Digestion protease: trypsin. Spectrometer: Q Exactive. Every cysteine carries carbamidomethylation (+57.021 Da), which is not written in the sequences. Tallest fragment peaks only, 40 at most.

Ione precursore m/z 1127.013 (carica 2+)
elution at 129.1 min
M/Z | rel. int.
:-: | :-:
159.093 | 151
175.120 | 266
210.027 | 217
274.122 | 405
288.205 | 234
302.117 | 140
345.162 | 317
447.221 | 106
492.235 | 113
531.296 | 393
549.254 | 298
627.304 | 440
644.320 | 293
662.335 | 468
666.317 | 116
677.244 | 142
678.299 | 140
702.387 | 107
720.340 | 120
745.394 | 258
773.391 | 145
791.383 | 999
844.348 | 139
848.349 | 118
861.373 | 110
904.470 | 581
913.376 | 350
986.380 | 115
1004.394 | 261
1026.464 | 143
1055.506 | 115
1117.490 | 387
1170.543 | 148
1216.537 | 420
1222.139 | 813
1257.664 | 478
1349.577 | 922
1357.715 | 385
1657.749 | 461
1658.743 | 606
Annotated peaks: y12 (1349.577), b3 (274.122), b4 (345.162), b5 (492.235), b6 (549.254), b7 (662.335), b8 (791.383), b9 (904.470), b7-H2O (644.320), int(PETLAD) (627.304)
Sequences that fit: {"AMAAFGIEIPETLADCGCIVD": "90%"}
PTMs: only the fixed ones; Molecular formula: C96H153N23O33S3; Explained intensity: 39%; Backbone bonds with an ion: 7 of 20; Neutral mass: 2252.011 Da; Order taken from the database: A1-A3, P10-D21